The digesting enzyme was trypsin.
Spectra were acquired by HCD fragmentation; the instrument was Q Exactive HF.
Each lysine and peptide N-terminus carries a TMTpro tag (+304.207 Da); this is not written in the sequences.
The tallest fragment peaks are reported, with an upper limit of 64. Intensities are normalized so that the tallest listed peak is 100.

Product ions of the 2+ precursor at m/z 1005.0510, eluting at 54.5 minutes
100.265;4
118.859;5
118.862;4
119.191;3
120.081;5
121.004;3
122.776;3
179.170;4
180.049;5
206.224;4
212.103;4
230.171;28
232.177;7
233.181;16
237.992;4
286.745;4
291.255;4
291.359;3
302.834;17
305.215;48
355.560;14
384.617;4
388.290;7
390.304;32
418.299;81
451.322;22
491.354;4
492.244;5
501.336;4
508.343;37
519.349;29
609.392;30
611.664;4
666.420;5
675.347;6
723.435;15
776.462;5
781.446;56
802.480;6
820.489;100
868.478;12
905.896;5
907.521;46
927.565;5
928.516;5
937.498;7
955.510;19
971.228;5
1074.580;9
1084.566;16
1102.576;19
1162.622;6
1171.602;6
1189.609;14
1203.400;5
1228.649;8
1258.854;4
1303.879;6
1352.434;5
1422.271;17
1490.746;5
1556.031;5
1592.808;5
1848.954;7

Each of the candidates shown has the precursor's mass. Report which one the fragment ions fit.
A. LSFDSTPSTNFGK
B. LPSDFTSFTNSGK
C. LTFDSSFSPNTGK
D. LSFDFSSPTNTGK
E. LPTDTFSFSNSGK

The answer is C. Matches (b and y ions) = 4 for A, 3 for B, 16 for C, 5 for D and 3 for E.

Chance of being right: 99%
Annotated peaks: y5 820.489; b1 418.299; b4 781.446; intact tag 305.215; y6 907.521; y2 508.343; a1 390.304; y3 609.392; b2 519.349; y1 451.322; b7 1102.576; b6 955.510; b7-H2O 1084.566; y4 723.435; b8 1189.609; b5 868.478; a7 1074.580; y9 1228.649; b6-H2O 937.498; y5-H2O 802.480; b8-H2O 1171.602; b3 666.420; imm. F 120.081; y11 1490.746; a2 491.354; PN internal 212.103; b2-H2O 501.336